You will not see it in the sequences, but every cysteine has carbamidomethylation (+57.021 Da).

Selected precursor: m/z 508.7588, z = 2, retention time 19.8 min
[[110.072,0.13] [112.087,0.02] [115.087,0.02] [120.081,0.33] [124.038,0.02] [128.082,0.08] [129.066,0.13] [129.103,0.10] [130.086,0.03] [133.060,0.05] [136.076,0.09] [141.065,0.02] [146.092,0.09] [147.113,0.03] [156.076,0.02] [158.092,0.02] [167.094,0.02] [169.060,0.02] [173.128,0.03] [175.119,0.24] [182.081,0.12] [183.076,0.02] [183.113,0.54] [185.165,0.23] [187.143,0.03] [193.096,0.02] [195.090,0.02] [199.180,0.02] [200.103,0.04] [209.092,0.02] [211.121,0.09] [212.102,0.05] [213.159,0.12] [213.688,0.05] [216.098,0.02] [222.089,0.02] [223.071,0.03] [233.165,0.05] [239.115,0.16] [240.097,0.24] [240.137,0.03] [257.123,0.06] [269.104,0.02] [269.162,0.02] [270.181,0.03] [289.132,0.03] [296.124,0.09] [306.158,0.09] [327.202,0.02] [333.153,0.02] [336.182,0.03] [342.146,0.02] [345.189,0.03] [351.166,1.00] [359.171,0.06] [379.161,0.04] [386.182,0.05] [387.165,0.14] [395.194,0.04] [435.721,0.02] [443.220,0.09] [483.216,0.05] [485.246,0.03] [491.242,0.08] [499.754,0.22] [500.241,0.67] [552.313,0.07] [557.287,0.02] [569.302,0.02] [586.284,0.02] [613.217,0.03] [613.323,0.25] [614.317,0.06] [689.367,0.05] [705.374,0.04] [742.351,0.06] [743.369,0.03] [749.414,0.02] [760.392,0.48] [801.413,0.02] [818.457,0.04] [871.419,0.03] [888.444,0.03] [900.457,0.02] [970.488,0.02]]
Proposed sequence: QQFLGHMR, 0.99
Modified residues: none; Bond coverage: 7 of 7; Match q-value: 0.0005; Order not shown by the fragments: none
Peaks accounted for: y1 175.119 | y2 306.158 | y3 443.220 | y4 500.241 | y5 613.323 | y6 760.392 | y7 888.444 | b2 257.123 | y1-NH3 158.092 | y2-NH3 289.132 | y4-NH3 483.216 | y6-NH3 743.369 | y7-NH3 871.419 | b2-H2O 239.115 | b2-NH3 240.097 | b3-H2O 386.182 | b3-NH3 387.165 | parent-H2O^2 499.754 | H immonium 110.072 | R-NH3 immonium 112.087 | F immonium 120.081

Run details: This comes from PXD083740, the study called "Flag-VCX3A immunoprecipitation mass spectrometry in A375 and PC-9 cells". The sample was obtained from Homo sapiens. Nuclear extracts by sequential fractionation, anti-Flag immunoprecipitation with Protein A/G beads, acid elution, trypsin digestion; label-free DDA LC-MS/MS on Q Exactive HF Orbitrap. Sample details: material: nuclear extract; genotype: doxycycline-inducible 3xFlag-VCX3A; extract: anti-Flag immunoprecipitate. Enzymatic digestion was performed using trypsin. MS instrument: Q Exactive HF | fragmentation: HCD.